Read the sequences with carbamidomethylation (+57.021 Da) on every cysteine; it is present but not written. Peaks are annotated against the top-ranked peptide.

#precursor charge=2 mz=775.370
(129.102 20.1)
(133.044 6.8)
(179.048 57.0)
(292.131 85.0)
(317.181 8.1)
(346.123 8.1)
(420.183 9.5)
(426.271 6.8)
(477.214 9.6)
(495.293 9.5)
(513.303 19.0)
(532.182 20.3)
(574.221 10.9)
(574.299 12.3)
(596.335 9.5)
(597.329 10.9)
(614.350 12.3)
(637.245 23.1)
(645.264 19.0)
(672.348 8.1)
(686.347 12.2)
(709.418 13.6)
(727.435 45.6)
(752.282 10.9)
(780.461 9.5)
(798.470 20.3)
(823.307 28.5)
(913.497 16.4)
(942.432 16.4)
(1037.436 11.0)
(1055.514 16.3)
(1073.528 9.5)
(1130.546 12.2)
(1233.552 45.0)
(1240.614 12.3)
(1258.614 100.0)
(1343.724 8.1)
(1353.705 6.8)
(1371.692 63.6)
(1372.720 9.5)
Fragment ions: 179.048 is y1 | 292.131 is y2 | 420.183 is y3 | 477.214 is y4 | 637.245 is y5 | 823.307 is y7 | 1037.436 is y9 | 1233.552 is y11 | 317.181 is b3 | 513.303 is b5 | 614.350 is b6 | 727.435 is b7 | 798.470 is b8 | 913.497 is b9 | 1073.528 is b10 | 1130.546 is b11 | 1258.614 is b12 | 1371.692 is b13 | 686.347 is b13++ | 495.293 is b5-H2O | 596.335 is b6-H2O | 597.329 is b6-NH3 | 709.418 is b7-H2O | 780.461 is b8-H2O | 1055.514 is b10-H2O | 1240.614 is b12-H2O | 426.271 is int KPVT | 133.044 is immonium C(cam)
Sequence: TSKPVTIADCGQLC
Certainty: 0.99
Mods: only the fixed ones; Elemental formula: C63H108N18O23S2; Monoisotopic mass: 1548.7276 Da; Matched intensity: 82%; Cleavages seen: 10 of 13; Residues whose order the peaks leave open: T1-K3, P4-V5

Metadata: Sampled organism(s): Actinidia chinensis. Digested with trypsin. The experiment used TripleTOF 6600 as its mass spectrometer.